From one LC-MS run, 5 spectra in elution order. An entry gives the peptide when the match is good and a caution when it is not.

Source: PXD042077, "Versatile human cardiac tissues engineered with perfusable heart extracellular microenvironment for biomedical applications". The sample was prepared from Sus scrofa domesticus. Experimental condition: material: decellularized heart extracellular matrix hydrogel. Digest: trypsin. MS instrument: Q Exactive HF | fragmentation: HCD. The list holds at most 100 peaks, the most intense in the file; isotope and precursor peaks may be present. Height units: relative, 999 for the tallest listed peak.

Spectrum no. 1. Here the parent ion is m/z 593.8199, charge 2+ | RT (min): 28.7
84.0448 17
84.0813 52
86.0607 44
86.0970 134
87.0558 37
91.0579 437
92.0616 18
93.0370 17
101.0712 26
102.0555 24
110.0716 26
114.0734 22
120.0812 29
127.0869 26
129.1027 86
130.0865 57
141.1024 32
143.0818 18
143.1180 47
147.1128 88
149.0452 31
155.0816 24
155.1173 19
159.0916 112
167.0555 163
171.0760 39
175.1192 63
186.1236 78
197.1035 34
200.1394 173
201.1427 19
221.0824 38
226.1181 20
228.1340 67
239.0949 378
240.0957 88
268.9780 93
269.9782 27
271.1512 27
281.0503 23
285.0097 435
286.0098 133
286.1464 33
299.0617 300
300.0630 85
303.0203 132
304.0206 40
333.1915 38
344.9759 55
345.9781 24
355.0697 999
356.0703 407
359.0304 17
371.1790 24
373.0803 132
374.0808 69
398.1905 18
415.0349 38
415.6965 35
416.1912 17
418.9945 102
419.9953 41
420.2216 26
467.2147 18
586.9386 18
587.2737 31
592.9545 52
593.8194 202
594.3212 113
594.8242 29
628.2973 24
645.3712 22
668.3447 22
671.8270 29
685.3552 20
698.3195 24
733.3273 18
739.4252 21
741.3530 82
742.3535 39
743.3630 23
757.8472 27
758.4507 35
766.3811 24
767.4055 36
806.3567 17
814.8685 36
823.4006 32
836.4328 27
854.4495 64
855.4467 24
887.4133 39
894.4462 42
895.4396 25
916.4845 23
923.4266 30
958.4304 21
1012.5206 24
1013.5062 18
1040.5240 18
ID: unassigned
Observed mass: 1185.625 Da

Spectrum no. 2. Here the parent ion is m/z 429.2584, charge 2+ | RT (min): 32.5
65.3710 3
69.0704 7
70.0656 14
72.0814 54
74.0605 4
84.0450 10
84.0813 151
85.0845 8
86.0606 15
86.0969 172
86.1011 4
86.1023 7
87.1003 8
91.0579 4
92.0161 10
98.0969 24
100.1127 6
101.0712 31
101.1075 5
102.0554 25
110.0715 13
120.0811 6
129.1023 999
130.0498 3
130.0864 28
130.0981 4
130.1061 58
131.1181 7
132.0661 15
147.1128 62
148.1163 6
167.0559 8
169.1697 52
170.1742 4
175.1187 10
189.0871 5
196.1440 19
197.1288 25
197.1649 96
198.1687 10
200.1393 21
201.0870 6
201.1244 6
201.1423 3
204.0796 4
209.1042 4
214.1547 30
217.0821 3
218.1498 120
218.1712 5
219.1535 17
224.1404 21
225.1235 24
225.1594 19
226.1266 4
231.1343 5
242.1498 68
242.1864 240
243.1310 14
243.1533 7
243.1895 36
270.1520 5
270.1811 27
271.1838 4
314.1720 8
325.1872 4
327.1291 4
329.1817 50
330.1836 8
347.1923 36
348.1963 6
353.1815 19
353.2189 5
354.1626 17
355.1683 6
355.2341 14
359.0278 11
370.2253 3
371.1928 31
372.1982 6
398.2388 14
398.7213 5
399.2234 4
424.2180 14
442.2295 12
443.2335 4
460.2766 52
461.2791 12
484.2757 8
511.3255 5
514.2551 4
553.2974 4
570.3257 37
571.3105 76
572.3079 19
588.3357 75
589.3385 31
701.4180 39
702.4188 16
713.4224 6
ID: [+57.0215]-VIQLEAK
Estimated probability: 90%
PTMs: carbamidomethylation on the N-terminus; Elemental formula: C38H68N10O12; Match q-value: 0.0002; Observed mass: 856.502 Da
Annotated peaks: y1 = 147.1128, y2 = 218.1498, y3 = 347.1923, y4 = 460.2766, y5 = 588.3357, y6 = 701.4180, b2 = 270.1811, b3 = 398.2388, b4 = 511.3255, y1-NH3 = 130.0864, y2-H2O = 200.1393, y2-NH3 = 201.1244, y3-H2O = 329.1817, y5-H2O = 570.3257, y5-NH3 = 571.3105, a1 = 129.1023, a2 = 242.1864, internal EA = 201.0870, internal IQ-CO = 214.1547, internal IQ = 242.1498, internal LEA = 314.1720, internal QLE-H2O = 353.1815, internal IQL = 355.2341, internal QLE = 371.1928, internal QLEA = 442.2295, internal IQLE = 484.2757, V immonium = 72.0814, E-H2O immonium = 84.0450, K-NH3 immonium = 84.0813, L/I immonium = 86.0969, Q immonium = 101.0712, K immonium = 101.1075, E immonium = 102.0554, K-NH3 immonium isotope = 85.0845, L/I immonium isotope = 87.1003, y1 isotope = 148.1163, y2-H2O isotope = 201.1423, y2 isotope = 219.1535, internal IQ isotope = 243.1533, a2 isotope = 243.1895, b2 isotope = 271.1838, y3-H2O isotope = 330.1836, y3 isotope = 348.1963, internal QLE isotope = 372.1982, internal QLEA isotope = 443.2335, y4 isotope = 461.2791, y5 isotope = 589.3385, y6 isotope = 702.4188

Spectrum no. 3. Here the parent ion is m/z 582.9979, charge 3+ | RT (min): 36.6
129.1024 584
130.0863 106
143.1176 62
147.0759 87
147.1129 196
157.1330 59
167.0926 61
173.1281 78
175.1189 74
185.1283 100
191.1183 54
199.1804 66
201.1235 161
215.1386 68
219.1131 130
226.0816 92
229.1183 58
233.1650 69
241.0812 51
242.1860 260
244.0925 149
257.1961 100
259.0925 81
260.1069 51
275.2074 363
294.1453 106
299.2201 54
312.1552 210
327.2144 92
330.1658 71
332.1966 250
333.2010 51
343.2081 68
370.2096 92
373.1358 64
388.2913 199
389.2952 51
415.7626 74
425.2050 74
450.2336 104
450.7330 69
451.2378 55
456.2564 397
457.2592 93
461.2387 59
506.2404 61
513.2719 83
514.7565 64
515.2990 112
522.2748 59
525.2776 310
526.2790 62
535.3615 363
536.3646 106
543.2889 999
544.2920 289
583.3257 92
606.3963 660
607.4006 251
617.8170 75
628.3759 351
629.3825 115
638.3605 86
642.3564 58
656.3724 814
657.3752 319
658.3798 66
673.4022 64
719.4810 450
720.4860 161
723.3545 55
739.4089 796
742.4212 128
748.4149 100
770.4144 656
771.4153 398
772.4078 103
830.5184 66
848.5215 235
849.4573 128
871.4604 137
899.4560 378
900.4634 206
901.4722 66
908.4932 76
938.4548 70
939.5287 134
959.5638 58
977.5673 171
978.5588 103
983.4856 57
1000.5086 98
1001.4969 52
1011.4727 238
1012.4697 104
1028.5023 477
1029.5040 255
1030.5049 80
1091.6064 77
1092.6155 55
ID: [+57.0215]-RIESLNEEIAFLKK
Estimated probability: 75%
Observed mass: 1745.972 Da
Annotated peaks: y1 = 147.1129, y2 = 275.2074, y3 = 388.2913, y4 = 535.3615, y5 = 606.3963, y6 = 719.4810, y7 = 848.5215, y8 = 977.5673, y9 = 1091.6064, b2 = 327.2144, b3 = 456.2564, b4 = 543.2889, b5 = 656.3724, b6 = 770.4144, b7 = 899.4560, b7^2 = 450.2336, b8 = 1028.5023, b8^2 = 514.7565, y1-H2O = 129.1024, y1-NH3 = 130.0863, y2-H2O = 257.1961, y7-H2O = 830.5184, y7-H2O^2 = 415.7626, y8-H2O = 959.5638, b4-H2O = 525.2776, b5-H2O = 638.3605, b8-NH3 = 1011.4727, b8-NH3^2 = 506.2404, a2 = 299.2201, a5 = 628.3759, a6 = 742.4212, a7 = 871.4604, a8 = 1000.5086, internal IA-CO = 157.1330, internal SL-CO = 173.1281, internal IA = 185.1283, internal AF-CO = 191.1183, internal SL = 201.1235, internal AF = 219.1131, internal NE-H2O = 226.0816, internal EE-H2O = 241.0812, internal LK = 242.1860, internal NE = 244.0925, internal EE = 259.0925, internal IES-H2O = 312.1552, internal IES = 330.1658, internal IAF = 332.1966, internal NEE = 373.1358, internal EIAF = 461.2387, internal IAF isotope = 333.2010, y3 isotope = 389.2952, b7^2 isotope = 450.7330, b7^2 2nd isotope = 451.2378, b3 isotope = 457.2592, b4-H2O isotope = 526.2790, y4 isotope = 536.3646, b4 isotope = 544.2920, y5 isotope = 607.4006, a5 isotope = 629.3825, b5 isotope = 657.3752, b5 2nd isotope = 658.3798, y6 isotope = 720.4860, b6 isotope = 771.4153, b7 isotope = 900.4634, b7 2nd isotope = 901.4722, b8-NH3 isotope = 1012.4697, b8 isotope = 1029.5040, b8 2nd isotope = 1030.5049, y9 isotope = 1092.6155

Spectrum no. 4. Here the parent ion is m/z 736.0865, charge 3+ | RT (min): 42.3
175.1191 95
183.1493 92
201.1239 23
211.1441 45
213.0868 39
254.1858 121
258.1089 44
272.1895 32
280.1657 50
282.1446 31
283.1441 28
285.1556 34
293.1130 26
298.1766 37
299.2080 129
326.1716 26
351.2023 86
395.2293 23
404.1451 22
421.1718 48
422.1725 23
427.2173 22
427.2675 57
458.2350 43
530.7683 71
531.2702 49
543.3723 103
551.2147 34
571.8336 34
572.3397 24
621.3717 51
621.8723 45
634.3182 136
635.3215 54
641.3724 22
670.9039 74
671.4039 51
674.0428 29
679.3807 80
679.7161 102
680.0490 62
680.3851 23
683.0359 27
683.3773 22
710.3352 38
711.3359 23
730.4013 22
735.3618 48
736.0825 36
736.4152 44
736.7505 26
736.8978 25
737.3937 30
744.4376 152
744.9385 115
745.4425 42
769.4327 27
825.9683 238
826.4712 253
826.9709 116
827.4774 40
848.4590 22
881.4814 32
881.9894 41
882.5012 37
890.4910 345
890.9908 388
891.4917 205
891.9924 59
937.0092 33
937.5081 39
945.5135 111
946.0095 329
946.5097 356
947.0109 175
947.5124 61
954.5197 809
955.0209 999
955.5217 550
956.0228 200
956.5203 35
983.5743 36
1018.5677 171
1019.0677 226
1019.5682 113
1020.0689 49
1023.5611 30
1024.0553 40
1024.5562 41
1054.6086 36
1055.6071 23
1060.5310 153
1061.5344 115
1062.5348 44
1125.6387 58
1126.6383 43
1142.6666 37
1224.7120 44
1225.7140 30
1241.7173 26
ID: [+57.0215]-LKQEYFVVAATLQDVIRR
Estimated probability: 85%
PTMs: carbamidomethylation on the N-terminus; Elemental formula: C100H164N28O28; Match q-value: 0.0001; Observed mass: 2205.238 Da
Annotated peaks: y1 = 175.1191, y4 = 543.3723, y4^2 = 272.1895, y10 = 1142.6666, y10^2 = 571.8336, y11^2 = 621.3717, y12^2 = 670.9039, y13^2 = 744.4376, y14^2 = 825.9683, y15^2 = 890.4910, y16^2 = 954.5197, y17^2 = 1018.5677, y17^3 = 679.3807, b2 = 299.2080, b3 = 427.2675, y5-NH3 = 641.3724, y6-NH3 = 769.4327, y9-NH3 = 1054.6086, y10-NH3 = 1125.6387, y11-NH3 = 1224.7120, y15-H2O^2 = 881.4814, y16-H2O^2 = 945.5135, y16-NH3^2 = 946.0095, prec-NH3^3 = 730.4013, prec^3 = 736.0825, internal QE = 258.1089, internal EY = 293.1130, internal QEY = 421.1718, internal QEY isotope = 422.1725, y10^2 isotope = 572.3397, y11^2 isotope = 621.8723, y12^2 isotope = 671.4039, y17^3 isotope = 679.7161, y17^3 2nd isotope = 680.0490, y17^3 3rd isotope = 680.3851, prec^3 isotope = 736.4152, prec^3 2nd isotope = 736.7505, y13^2 isotope = 744.9385, y13^2 2nd isotope = 745.4425, y14^2 isotope = 826.4712, y14^2 2nd isotope = 826.9709, y14^2 3rd isotope = 827.4774, y15-H2O^2 isotope = 881.9894, y15^2 isotope = 890.9908, y15^2 2nd isotope = 891.4917, y15^2 3rd isotope = 891.9924, y16-NH3^2 isotope = 946.5097, y16-NH3^2 2nd isotope = 947.0109, y16-NH3^2 3rd isotope = 947.5124, y16^2 isotope = 955.0209, y16^2 2nd isotope = 955.5217, y16^2 3rd isotope = 956.0228, y17^2 isotope = 1019.0677, y17^2 2nd isotope = 1019.5682, y17^2 3rd isotope = 1020.0689, y9-NH3 isotope = 1055.6071, y10-NH3 isotope = 1126.6383, y11-NH3 isotope = 1225.7140

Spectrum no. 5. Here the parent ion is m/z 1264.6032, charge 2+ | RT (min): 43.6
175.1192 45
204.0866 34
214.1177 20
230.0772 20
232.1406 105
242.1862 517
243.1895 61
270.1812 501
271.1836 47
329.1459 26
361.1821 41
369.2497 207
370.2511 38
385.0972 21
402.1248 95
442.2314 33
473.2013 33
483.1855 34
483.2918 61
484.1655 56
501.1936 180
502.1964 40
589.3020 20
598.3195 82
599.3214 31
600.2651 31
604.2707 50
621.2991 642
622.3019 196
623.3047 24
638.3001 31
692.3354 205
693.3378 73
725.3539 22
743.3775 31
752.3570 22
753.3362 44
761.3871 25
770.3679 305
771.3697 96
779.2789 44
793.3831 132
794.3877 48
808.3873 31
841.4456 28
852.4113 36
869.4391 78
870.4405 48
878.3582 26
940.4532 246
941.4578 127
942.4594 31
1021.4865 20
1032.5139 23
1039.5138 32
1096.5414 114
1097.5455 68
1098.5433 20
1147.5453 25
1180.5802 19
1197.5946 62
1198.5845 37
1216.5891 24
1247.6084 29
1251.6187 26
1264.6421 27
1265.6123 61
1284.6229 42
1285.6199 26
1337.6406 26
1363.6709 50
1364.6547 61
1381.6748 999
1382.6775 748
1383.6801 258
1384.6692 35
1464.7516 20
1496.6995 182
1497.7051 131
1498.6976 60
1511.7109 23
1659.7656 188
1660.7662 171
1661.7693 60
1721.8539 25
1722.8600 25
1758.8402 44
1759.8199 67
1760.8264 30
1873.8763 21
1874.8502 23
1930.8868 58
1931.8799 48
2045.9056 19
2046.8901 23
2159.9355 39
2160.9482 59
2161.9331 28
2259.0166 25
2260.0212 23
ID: [+57.0215]-VLVNDGDVYDPSTGVFTAPYEGR
Estimated probability: 70%
Observed mass: 2527.192 Da
Annotated peaks: y1 = 175.1192, y2 = 232.1406, y3 = 361.1821, y5 = 621.2991, y6 = 692.3354, y7 = 793.3831, y8 = 940.4532, y9 = 1039.5138, y10 = 1096.5414, y11 = 1197.5946, y12 = 1284.6229, y13 = 1381.6748, y14 = 1496.6995, y15 = 1659.7656, y16 = 1758.8402, y17 = 1873.8763, y18 = 1930.8868, y19 = 2045.9056, y20 = 2159.9355, y21 = 2259.0166, b2 = 270.1812, b3 = 369.2497, b4 = 483.2918, b5 = 598.3195, b7 = 770.3679, b8 = 869.4391, y5-NH3 = 604.2707, y13-H2O = 1363.6709, y13-NH3 = 1364.6547, b7-H2O = 752.3570, b7-NH3 = 753.3362, b8-NH3 = 852.4113, a2 = 242.1862, a8 = 841.4456, internal VN = 214.1177, internal ND = 230.0772, internal VND = 329.1459, internal NDGD = 402.1248, internal LVND = 442.2314, internal PSTGVF = 589.3020, a2 isotope = 243.1895, b2 isotope = 271.1836, b3 isotope = 370.2511, b5 isotope = 599.3214, y5 isotope = 622.3019, y5 2nd isotope = 623.3047, y6 isotope = 693.3378, b7 isotope = 771.3697, y7 isotope = 794.3877, b8 isotope = 870.4405, y8 isotope = 941.4578, y8 2nd isotope = 942.4594, y10 isotope = 1097.5455, y10 2nd isotope = 1098.5433, y12 isotope = 1285.6199, y13 isotope = 1382.6775, y13 2nd isotope = 1383.6801, y14 isotope = 1497.7051, y14 2nd isotope = 1498.6976, y15 isotope = 1660.7662, y15 2nd isotope = 1661.7693, y18 isotope = 1931.8799, y20 isotope = 2160.9482, y21 isotope = 2260.0212